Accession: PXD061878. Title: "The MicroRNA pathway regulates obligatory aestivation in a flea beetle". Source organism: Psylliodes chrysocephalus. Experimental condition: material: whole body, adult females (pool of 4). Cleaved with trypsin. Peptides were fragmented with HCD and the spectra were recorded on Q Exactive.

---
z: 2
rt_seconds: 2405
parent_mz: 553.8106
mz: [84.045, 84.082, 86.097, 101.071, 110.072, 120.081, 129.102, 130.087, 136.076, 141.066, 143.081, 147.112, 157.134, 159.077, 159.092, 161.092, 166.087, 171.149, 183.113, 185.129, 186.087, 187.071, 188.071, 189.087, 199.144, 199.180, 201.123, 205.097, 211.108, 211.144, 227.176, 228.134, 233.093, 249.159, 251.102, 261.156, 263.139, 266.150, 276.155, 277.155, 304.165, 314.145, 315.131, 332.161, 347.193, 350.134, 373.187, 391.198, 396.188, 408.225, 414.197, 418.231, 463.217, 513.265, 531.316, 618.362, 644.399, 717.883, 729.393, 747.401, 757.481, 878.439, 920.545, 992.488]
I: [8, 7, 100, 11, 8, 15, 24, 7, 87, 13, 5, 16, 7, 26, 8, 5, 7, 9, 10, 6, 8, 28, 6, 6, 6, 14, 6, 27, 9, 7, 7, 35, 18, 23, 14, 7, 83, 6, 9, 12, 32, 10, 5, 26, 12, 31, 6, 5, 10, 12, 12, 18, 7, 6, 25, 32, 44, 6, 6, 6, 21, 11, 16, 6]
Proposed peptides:
1) GEYLILAAEK, firm, 99%
PTMs: none
Molecular formula: C51H83N11O16
Mass error: +4.3 ppm
Bond coverage: 8 of 9
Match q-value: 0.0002
Order not shown by the fragments: G1-E2
Ion assignments:
- 86.097: immonium L/I
- 136.076: immonium Y
- 644.399: y6
- 350.134: b3
- 187.071: b2
- 159.077: a2
- 531.316: y5
- 129.102: y1-18
- 249.159: internal YL-28
- 757.481: y7
- 418.231: y4
- 920.545: y8
- 147.112: y1
- 199.180: internal LI-28
- 277.155: internal YL
- 347.193: y3
- 276.155: y2
- 84.045: immonium E-18
- 463.217: b4
- 130.087: y1-17
- 227.176: internal LI
- 84.082: immonium K-17
- 157.134: internal LA-28
- 185.129: internal LA
- 143.081: internal AA